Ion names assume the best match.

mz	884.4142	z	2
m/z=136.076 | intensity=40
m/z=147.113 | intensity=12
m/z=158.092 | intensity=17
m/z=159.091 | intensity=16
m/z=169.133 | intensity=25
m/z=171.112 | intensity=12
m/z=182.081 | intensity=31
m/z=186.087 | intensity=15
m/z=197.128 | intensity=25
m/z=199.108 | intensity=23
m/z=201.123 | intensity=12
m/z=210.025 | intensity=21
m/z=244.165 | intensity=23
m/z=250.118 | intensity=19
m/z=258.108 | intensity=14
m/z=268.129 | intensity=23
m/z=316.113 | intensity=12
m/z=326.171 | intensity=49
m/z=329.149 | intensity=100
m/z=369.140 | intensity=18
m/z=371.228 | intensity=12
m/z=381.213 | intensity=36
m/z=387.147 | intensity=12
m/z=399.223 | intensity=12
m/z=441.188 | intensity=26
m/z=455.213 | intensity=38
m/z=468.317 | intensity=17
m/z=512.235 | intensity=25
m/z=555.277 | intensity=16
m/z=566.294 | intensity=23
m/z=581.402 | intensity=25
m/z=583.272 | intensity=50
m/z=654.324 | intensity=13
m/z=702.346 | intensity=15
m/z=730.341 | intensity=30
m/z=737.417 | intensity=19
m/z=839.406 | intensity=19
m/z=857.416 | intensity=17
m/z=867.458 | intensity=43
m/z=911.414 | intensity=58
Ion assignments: y1 +Y = 182.081 | y2 +F = 329.149 | y8 = 911.414 | b2 +NA = 186.087 | b8 = 857.416 | b6-H2O = 566.294 | b8-H2O = 839.406 | a2 = 158.092 | int(EGA) = 258.108 | int(EEG) = 316.113 | int(PVE) = 326.171 | int(PTSI) = 399.223 | int(PVEE) = 455.213 | int(PVEEG) = 512.235 | int(PVEEGA) = 583.272 | imm. Y = 136.076 | imm. W = 159.091
Matches:
- NAPTSISWPVEEGAFY: 0.85
Mods: none
Monoisotopic mass: 1766.8152 Da
Precursor error: -0.7 ppm
Bonds covered: 4 of 15
Protein: Phosphatidylethanolamine-binding protein (PLOB_00002751, A0ABN8N6D7)
Species: Porites lobata
Peptide ends: one end was not made by the enzyme
Stretches of unproven order: N1-A2, P3-W8, P9-A14

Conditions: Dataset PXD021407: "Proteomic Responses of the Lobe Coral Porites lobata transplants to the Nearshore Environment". The sample was prepared from Porites lobata. Experimental condition: material: coral fragment; extract: host S9 post-mitochondrial protein fraction, tryptic digest. Digestion was done with trypsin. Spectra were recorded on Q Exactive using HCD fragmentation.